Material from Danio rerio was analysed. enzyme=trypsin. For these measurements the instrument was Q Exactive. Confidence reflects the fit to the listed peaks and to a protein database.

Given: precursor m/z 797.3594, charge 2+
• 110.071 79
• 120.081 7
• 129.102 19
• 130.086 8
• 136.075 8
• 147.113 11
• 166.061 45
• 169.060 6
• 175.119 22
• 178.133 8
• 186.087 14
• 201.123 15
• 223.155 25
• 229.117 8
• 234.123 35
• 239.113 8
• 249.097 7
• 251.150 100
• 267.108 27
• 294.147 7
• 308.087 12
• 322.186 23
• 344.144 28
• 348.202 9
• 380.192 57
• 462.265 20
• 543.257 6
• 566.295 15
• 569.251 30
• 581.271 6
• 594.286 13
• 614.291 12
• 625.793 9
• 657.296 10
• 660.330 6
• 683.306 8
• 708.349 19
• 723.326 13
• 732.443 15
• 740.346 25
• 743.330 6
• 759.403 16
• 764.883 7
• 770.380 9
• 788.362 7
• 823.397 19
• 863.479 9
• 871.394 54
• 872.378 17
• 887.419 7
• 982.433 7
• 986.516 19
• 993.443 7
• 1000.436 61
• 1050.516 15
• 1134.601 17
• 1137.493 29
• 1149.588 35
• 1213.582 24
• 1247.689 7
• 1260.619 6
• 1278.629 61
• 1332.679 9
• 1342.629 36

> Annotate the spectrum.
y1 175.119; y2 322.186; y4 614.291; y5 743.330; y7 871.394; y8 1000.436; y9 1137.493; y9++ 569.251; y10++ 625.793; y11++ 683.306; b2 229.117; b3 344.144; b5 594.286; b6 723.326; y8-H2O 982.433; a2 201.123; a5 566.295; prec-H2O++ 788.362; imm H 110.071; imm F 120.081; imm Y 136.075

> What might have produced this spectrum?
VEDLHEGAEYEFR
How sure: very high, 99%
Probable co-eluting peptide: IHEYNIVM[+15.9949]DTVSR, charge 2, m/z 796.89; its peaks: b2 251.150; b3 380.192; y4 462.265; b4 543.257; b5 657.296; b6 770.380; y7 823.397; y9 1050.516; y10 1213.582; y11 1342.629